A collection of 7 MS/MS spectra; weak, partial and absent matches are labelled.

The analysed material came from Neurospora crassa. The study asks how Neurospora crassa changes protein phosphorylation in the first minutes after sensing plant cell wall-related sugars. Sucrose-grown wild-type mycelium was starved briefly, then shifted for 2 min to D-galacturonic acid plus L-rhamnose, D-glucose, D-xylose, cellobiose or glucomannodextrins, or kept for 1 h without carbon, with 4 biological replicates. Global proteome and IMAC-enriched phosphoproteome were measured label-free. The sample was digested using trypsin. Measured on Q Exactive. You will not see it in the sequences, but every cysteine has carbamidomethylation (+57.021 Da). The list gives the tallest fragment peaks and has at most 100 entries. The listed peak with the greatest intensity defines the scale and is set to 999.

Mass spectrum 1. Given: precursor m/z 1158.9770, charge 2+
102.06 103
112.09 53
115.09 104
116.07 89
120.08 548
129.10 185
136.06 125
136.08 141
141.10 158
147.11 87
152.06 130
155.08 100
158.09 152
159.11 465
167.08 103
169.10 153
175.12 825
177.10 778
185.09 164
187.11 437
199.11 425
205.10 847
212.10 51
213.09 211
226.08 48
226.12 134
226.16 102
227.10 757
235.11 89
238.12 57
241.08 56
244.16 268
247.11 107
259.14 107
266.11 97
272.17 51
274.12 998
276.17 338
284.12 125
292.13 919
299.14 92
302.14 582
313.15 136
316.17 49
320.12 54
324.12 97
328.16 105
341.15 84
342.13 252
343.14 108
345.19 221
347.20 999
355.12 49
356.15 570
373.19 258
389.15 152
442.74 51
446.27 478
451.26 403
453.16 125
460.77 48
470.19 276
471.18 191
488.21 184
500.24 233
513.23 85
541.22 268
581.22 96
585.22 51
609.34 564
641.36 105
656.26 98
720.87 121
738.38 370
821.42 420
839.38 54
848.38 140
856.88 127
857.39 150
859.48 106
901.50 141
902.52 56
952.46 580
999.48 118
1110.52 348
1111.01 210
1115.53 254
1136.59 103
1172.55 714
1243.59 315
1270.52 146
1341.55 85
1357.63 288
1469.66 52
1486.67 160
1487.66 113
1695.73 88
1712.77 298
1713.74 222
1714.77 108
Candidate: no reliable match

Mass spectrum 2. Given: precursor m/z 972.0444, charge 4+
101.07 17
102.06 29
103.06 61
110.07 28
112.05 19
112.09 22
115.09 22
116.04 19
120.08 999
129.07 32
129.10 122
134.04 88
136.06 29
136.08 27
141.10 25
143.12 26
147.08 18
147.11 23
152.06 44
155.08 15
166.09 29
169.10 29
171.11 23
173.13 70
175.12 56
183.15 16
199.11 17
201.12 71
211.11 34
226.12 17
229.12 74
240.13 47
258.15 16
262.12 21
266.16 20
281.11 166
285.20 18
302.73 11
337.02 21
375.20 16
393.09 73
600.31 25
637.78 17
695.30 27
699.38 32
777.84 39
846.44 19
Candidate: no reliable match

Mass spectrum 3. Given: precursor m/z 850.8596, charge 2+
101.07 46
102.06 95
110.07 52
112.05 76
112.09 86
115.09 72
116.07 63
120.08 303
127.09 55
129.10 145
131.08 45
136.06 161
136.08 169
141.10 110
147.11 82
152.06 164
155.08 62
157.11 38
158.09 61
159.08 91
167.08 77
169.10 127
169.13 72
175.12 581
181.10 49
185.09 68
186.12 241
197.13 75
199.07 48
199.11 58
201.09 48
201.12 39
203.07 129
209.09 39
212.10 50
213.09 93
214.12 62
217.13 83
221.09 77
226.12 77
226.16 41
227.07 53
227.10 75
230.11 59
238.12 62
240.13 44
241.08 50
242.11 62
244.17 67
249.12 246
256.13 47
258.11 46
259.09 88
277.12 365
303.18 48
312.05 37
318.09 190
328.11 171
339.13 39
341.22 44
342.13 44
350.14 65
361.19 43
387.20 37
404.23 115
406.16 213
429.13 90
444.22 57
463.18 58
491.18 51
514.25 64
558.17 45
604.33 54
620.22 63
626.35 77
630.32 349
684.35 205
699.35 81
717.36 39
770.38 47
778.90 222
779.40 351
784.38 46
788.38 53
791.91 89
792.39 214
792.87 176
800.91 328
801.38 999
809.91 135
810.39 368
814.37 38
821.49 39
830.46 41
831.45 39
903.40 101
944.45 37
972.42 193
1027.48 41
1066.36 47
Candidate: no reliable match

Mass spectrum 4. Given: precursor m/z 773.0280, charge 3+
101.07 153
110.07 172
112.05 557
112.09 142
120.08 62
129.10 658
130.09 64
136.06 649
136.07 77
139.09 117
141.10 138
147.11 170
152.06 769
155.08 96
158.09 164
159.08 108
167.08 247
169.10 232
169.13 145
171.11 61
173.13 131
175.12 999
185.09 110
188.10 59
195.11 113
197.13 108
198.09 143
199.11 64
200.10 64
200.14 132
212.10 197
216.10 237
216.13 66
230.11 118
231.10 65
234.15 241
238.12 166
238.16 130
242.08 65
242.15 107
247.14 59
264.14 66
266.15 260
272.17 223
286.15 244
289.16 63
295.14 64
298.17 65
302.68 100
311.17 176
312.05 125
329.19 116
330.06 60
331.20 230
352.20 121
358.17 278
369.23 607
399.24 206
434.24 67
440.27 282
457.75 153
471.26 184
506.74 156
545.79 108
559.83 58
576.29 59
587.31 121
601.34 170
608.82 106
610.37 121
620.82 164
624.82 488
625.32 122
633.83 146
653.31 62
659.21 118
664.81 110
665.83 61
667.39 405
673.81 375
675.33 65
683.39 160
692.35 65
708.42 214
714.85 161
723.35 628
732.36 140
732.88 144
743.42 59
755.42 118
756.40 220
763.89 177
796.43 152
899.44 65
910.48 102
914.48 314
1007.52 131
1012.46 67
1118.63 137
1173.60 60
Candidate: not identified

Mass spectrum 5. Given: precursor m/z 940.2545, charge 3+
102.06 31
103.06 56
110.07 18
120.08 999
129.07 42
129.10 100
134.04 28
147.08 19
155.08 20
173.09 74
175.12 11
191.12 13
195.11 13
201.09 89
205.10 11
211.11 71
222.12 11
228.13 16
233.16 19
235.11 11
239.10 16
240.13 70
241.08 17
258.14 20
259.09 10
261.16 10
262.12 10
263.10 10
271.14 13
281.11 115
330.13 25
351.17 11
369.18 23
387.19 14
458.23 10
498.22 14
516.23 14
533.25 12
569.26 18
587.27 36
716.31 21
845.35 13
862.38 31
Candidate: no reliable match

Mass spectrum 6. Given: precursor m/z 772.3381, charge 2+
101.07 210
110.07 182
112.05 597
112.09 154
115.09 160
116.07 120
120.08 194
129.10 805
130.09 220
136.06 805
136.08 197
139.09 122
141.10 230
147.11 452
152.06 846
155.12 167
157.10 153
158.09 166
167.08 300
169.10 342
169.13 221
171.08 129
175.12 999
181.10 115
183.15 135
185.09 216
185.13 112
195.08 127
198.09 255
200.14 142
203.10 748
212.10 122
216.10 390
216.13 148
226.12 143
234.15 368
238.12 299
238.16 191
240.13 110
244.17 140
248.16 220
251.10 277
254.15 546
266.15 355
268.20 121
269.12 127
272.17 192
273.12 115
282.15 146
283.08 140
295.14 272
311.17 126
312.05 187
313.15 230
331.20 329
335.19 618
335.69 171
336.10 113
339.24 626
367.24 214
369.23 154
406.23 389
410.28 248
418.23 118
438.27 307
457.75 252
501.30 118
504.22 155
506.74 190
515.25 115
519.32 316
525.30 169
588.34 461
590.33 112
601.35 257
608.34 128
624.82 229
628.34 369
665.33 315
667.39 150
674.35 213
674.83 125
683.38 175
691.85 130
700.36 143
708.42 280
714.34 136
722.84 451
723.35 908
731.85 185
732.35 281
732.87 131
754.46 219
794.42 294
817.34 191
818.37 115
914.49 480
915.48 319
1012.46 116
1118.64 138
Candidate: APS[Phospho]PVPFS[Phospho]PSKGGR [0.60]
Assigned peaks: R-NH3 immonium at 112.09 | F immonium at 120.08 | a2 at 141.10 | y1-NH3 at 158.09 | b2 at 169.10 | y1 at 175.12 | b3-H3PO4 at 238.12 | y7-H3PO4++ at 335.69 | b3 at 336.10 | y9-H3PO4++ at 457.75 | y9++ at 506.74 | y6 at 601.35 | precursor-H3PO4++ at 723.35 | y9-H3PO4 at 914.49 | y9 at 1012.46

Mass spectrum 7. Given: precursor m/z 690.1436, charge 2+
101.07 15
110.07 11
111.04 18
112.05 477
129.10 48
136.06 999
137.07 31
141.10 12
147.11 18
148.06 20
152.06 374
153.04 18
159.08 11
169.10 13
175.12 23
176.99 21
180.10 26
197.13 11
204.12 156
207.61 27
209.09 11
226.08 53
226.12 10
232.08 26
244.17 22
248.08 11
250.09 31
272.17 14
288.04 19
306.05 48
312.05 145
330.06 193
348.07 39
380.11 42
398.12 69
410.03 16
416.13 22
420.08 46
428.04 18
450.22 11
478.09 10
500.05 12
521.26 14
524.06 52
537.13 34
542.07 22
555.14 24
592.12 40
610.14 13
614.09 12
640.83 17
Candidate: no confident match